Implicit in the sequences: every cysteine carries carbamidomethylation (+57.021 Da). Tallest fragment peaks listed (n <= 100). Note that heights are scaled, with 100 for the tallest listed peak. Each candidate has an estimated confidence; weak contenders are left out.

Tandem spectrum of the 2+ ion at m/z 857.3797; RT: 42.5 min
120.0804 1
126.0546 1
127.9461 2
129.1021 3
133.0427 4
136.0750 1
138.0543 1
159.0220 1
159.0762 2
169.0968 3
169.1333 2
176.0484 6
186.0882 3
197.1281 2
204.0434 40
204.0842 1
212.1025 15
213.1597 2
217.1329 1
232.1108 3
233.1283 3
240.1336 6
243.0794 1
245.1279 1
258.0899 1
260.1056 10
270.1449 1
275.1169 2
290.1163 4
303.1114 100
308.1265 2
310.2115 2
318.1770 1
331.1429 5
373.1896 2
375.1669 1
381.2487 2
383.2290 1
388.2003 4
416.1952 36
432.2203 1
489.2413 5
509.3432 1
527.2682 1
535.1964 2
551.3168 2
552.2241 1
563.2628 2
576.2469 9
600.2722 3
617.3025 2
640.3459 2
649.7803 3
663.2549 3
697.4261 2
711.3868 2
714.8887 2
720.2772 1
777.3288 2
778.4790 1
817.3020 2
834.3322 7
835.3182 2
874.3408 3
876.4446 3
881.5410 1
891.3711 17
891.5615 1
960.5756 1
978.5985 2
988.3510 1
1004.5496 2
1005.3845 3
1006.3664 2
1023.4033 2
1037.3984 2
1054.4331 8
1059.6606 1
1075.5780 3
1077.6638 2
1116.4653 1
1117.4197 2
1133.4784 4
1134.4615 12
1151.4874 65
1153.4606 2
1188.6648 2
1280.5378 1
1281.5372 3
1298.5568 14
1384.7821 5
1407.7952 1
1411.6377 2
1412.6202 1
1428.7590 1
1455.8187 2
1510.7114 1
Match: (carb)-CVLFPYGGCQGNGNK 0.90
PTMs: carbamylation on the N-terminus
Formula: C72H108N22O23S2
Calculated monoisotopic mass: 1712.7399 Da
Mass error: +2.9 ppm
Explained intensity: 72%
Protein: Protein AMBP (AMBP, P02760)
Measured neutral mass: 1712.745 Da
Residues the ladder does not order: G13-K15
Assignments: imm F at 120.08; y1-H2O at 129.10; imm C(cam) at 133.04; imm Y at 136.08; a1 at 176.05; QG internal at 186.09; b1 at 204.04; VL internal at 213.16; FP-CO internal at 217.13; FP internal at 245.13; a2 at 275.12; b2 at 303.11; y3 at 318.18; PYGG internal at 375.17; a3 at 388.20; b3 at 416.20; y4 at 432.22; y5 at 489.24; PYGGC internal at 535.20; b4 at 563.26; y11++ at 576.25; y6-NH3 at 600.27; y6 at 617.30; y12++ at 649.78; PYGGCQ internal at 663.25; y7 at 777.33; y9-NH3 at 874.34; y9 at 891.37; y10-NH3 at 1037.40; y10 at 1054.43; y11-NH3 at 1134.46; y11 at 1151.49; y12-NH3 at 1281.54; y12 at 1298.56; y13 at 1411.64; y14 at 1510.71

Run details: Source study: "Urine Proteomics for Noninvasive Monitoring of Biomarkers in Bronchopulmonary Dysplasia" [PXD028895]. Origin (species): Homo sapiens. Proteins were proteolysed with trypsin. Spectra were recorded on Q Exactive using HCD fragmentation.